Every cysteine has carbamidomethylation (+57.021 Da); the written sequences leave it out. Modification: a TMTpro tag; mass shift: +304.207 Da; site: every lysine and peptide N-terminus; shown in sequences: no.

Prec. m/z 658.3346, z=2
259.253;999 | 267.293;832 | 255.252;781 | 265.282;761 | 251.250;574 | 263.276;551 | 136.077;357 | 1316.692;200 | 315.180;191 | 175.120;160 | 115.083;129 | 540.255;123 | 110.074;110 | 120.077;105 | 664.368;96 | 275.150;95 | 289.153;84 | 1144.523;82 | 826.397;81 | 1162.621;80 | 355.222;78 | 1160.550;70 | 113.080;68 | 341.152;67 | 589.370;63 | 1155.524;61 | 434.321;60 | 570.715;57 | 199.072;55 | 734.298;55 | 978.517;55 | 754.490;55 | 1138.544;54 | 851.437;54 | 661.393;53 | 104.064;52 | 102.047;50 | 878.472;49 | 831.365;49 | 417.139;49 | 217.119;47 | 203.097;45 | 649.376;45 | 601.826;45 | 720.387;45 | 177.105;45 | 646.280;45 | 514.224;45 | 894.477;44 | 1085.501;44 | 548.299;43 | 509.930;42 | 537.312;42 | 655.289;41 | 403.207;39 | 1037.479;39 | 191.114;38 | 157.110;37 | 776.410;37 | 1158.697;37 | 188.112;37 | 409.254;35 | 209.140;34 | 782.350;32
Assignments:
175.12	y1 +R
540.26	y4 +MAY
655.29	y5 +D
548.30	b3 +ADG
661.39	b4 +I
776.41	b5 +D
157.11	y1-H2O
136.08	immonium Y
Putative peptide: ADGIDMAYR, about even, 40%

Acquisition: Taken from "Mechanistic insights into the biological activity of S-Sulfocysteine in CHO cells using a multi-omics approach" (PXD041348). The sample was sourced from Cricetulus griseus. Digestion was done with trypsin. Note that the instrument was timsTOF Pro.